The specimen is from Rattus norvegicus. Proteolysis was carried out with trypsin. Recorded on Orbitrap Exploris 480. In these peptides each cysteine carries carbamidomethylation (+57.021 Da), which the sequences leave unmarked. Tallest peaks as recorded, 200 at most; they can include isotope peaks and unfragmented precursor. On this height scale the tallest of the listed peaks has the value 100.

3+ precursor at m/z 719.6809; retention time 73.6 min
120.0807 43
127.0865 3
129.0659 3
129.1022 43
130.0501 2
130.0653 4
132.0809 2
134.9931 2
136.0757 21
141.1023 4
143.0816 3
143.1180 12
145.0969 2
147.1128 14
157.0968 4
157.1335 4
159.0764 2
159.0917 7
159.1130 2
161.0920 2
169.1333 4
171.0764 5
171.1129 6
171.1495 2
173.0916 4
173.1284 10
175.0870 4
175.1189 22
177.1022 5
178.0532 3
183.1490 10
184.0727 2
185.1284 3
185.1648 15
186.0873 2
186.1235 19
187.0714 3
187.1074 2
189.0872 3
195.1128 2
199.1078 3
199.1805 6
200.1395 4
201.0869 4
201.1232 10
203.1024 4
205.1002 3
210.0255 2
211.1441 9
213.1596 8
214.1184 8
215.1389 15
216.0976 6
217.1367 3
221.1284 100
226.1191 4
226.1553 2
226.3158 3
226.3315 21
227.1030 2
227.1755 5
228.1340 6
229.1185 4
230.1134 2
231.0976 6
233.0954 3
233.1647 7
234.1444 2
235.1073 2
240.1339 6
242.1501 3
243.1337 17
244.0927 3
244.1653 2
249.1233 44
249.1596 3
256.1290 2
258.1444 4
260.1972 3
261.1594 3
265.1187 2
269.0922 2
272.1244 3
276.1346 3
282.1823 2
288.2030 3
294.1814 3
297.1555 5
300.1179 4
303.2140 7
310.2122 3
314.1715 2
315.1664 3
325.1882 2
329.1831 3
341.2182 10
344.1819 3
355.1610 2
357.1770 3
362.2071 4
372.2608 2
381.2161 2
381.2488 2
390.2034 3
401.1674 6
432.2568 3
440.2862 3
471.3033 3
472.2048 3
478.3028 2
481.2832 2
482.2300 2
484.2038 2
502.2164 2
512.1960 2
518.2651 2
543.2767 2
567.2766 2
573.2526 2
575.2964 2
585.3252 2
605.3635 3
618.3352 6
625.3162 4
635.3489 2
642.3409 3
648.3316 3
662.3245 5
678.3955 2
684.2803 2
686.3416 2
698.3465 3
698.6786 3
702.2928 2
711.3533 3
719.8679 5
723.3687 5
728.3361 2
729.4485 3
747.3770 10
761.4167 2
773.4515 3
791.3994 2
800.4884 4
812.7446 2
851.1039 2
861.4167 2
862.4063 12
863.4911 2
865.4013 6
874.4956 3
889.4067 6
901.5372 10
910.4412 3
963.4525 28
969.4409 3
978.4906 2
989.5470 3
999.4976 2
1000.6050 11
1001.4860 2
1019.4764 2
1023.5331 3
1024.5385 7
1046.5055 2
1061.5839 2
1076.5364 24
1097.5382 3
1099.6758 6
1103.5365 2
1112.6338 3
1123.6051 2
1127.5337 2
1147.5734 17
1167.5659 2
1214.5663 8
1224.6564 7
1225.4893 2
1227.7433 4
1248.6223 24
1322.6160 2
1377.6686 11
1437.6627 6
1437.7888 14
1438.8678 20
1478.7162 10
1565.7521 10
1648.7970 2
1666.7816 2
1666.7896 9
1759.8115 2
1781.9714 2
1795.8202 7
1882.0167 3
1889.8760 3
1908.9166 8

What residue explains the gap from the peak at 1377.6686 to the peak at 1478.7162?
The gap is 101.0476, which matches threonine (T), residue mass 101.0477.

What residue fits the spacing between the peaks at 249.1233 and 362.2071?
A residue mass of 113.0841, that of leucine or isoleucine (L/I), matches the observed gap of 113.0838.

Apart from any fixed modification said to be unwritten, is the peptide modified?
Yes - deamidation on N13.

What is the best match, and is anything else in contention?
TFLETSTETALTN(deam)EWEKR, 0.99

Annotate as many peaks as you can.
- 120.0807: immonium F
- 145.0969: int TA-CO
- 157.1335: int AL-CO
- 159.0917: immonium W
- 161.0920: int TS-CO
- 171.0764: int TS-H2O
- 173.0916: int TA
- 175.1189: y1
- 185.1284: int AL
- 189.0872: int TS
- 203.1024: int ET-CO
- 215.1389: int LT
- 221.1284: a2
- 231.0976: int ET
- 233.1647: int FL-CO
- 240.1339: int EK-H2O
- 243.1337: int LE
- 249.1233: b2
- 258.1444: int EK
- 261.1594: int FL
- 303.2140: y2
- 344.1819: int LET
- 362.2071: b3
- 390.2034: int FLE
- 432.2568: y3
- 482.2300: y7^2+
- 618.3352: y4
- 747.3770: y5
- 862.4063: y6
- 889.4067: y15-H2O^2+
- 963.4525: y7
- 1076.5364: y8
- 1147.5734: y9
- 1248.6223: y10
- 1377.6686: y11
- 1478.7162: y12
- 1565.7521: y13
- 1666.7896: y14
- 1795.8202: y15
- 1908.9166: y16

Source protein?
Erythrocyte membrane protein band 4.1-like 3 (Epb41l3, A6KF70), residues 757 to 774; it is shared, with other genes numbering 2.

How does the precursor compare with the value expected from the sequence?
Expected m/z 719.6831; deviation -3.0 ppm.

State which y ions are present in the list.
y1, y2, y3, y4, y5, y6, y7, y8, y9, y10, y11, y12, y13, y14, y15 and y16.

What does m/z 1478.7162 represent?
The peak at m/z 1478.7162 is assigned to y12, which represents the last 12 residues (TETALTNEWEKR), charge 1+.